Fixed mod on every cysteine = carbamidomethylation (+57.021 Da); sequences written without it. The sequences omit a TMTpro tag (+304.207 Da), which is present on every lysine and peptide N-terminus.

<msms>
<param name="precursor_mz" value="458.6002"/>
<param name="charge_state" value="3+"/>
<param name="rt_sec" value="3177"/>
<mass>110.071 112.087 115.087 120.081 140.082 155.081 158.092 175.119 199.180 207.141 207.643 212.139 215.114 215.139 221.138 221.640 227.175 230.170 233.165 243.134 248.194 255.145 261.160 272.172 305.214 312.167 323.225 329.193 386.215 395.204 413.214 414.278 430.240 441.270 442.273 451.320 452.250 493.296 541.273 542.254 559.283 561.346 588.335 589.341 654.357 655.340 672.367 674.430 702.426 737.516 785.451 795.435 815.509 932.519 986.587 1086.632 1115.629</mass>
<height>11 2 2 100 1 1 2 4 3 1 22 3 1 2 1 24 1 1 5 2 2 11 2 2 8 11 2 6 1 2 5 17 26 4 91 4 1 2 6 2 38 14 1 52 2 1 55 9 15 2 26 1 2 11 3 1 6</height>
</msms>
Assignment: HFLIETGPR [0.99]
Modifications: only the fixed ones
Mass error: -0.0 ppm
Backbone bonds with an ion: 8 of 8
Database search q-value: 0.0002
Order taken from the database: none
Peaks accounted for: 110.071 is immonium H; 112.087 is immonium R-17; 120.081 is immonium F; 155.081 is GP internal; 158.092 is y_1-17; 175.119 is y_1; 199.180 is LI-28 internal; 215.139 is IE-28 internal; 221.640 is b_1^2; 227.175 is LI internal; 233.165 is FL-28 internal; 243.134 is IE internal; 255.145 is y_2-17; 261.160 is FL internal; 272.172 is y_2; 305.214 is cleaved tag; 312.167 is y_3-17; 329.193 is y_3; 413.214 is y_4-17; 414.278 is a_1; 430.240 is y_4; 442.273 is b_1; 541.273 is y_5-18; 542.254 is y_5-17; 559.283 is y_5; 561.346 is a_2; 589.341 is b_2; 654.357 is y_6-18; 655.340 is y_6-17; 672.367 is y_6; 674.430 is a_3; 702.426 is b_3; 785.451 is y_7; 815.509 is b_4; 932.519 is y_8

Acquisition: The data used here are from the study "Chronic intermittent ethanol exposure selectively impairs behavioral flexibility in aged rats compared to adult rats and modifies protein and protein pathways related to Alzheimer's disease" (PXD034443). The sample was prepared from Rattus norvegicus. Sample details: material: hippocampus; time: young adult (8 weeks old at start); tmt mix: ethanol gavage and water gavage rats; fraction: 8. Protease used: trypsin. Data were collected on Q Exactive HF.